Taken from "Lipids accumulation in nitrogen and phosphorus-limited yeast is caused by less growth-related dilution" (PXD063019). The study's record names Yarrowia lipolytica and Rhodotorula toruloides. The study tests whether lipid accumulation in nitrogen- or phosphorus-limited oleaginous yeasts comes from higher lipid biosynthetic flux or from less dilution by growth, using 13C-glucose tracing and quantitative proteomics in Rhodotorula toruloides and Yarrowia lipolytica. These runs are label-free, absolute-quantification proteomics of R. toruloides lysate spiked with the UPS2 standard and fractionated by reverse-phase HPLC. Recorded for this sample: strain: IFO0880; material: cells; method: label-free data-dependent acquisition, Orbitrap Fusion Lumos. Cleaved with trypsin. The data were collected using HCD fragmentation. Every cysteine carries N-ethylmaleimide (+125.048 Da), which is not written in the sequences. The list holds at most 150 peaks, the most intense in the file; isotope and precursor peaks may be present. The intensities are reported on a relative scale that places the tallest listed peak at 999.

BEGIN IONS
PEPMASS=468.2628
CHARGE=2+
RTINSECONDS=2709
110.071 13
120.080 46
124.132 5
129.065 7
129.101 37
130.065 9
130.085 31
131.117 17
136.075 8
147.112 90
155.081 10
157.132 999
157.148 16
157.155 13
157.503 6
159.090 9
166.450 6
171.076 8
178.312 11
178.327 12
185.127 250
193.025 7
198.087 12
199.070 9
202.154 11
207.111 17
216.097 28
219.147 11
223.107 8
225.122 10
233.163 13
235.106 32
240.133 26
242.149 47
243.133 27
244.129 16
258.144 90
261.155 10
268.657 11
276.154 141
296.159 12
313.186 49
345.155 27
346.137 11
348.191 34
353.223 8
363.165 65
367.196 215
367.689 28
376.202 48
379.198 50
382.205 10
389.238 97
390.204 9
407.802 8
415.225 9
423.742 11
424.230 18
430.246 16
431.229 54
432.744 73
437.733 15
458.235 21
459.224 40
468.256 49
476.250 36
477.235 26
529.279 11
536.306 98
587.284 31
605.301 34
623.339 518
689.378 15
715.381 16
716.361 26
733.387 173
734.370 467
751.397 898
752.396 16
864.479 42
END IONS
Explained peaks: 147.112 y1, 276.154 y2, 389.238 y3, 536.306 y4, 268.657 y4^2+, 623.339 y5, 751.397 y6, 376.202 y6^2+, 864.479 y7, 432.744 y7^2+, 185.127 b2, 313.186 b3, 129.101 y1-18, 130.085 y1-17, 258.144 y2-18, 733.387 y6-18, 734.370 y6-17, 367.196 y6-18^2+, 367.689 y6-17^2+, 423.742 y7-18^2+, 424.230 y7-17^2+, 296.159 b3-17, 382.205 b4-18, 529.279 b5-18, 157.132 a2, 198.087 internal QS-18, 207.111 internal SF-28, 216.097 internal QS, 225.122 internal IE-18, 235.106 internal SF, 242.149 internal LQ, 243.133 internal IE, 345.155 internal QSF-18, 348.191 internal SFI, 363.165 internal QSF, 390.204 internal FIE, 476.250 internal LQSF, 477.235 internal SFIE, 120.080 immonium F, 752.396 y6 iso1
Candidate: ALQSFIEK, probability 99%
Modified residues: none | Theoretical neutral mass: 934.5124 Da | Precursor mass error: -1.4 ppm | Share of listed intensity explained: 88% | Cleavages seen: 7 of 7 | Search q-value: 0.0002 | Residues the ladder does not order: none